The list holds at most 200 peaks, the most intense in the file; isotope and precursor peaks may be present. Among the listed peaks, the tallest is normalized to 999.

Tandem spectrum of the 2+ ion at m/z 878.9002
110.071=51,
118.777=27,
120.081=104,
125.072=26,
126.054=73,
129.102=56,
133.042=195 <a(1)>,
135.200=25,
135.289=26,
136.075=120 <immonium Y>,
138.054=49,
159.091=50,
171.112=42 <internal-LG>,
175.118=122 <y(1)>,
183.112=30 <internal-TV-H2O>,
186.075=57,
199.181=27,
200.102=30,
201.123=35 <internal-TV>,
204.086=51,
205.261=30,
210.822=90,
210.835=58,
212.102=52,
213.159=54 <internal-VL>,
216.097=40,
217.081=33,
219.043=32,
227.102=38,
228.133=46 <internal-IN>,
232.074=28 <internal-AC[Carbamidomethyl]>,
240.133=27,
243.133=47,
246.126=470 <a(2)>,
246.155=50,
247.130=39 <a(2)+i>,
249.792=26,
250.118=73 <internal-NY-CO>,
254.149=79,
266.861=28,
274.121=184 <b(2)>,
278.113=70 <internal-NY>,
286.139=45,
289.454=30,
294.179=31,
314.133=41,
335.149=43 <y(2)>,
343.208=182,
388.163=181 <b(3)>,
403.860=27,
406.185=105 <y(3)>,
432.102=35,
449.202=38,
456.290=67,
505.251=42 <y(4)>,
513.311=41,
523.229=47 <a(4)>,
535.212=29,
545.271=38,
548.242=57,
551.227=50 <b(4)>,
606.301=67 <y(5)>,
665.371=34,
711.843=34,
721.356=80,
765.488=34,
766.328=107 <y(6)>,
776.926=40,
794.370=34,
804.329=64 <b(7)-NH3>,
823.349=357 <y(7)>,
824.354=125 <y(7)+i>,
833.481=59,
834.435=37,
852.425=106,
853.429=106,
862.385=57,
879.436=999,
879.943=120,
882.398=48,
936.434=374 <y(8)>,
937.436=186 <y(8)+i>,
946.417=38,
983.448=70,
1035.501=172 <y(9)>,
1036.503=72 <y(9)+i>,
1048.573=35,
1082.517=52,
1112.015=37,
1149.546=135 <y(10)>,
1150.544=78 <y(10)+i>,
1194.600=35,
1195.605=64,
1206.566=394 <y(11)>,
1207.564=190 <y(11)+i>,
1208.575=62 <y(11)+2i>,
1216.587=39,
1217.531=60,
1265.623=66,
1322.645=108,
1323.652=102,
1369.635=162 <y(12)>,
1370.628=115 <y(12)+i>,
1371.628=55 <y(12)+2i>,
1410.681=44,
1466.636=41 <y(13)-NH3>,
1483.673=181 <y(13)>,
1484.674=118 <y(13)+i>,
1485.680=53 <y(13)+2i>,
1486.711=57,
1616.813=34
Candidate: C[Carbamidomethyl]INYGNVLGC[Carbamidomethyl]TVAC[Carbamidomethyl]R (prob. 99%)
PTMs: carbamidomethylation on C1, carbamidomethylation on C10 and carbamidomethylation on C14
Formula: C71H117N23O23S3
Theoretical neutral mass: 1755.7855 Da
Share of listed intensity explained: 53%
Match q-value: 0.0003
From protein: Sushi, von Willebrand factor type A, EGF and pentraxin domain-containing protein 1-like (LOC116298780, A0A6P8ID34)
Location: 742-756
Precursor neutral mass: 1755.786 Da
Residues whose order the peaks leave open: C1-I2

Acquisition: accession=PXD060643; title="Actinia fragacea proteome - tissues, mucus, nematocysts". The biological material was derived from Actinia fragacea. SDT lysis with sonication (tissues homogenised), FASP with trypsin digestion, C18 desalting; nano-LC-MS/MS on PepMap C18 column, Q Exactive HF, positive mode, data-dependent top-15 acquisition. The sample: extract: SDT buffer protein extract, trypsin digest. For digestion, trypsin was used. What were the spectra measured on? Q Exactive HF.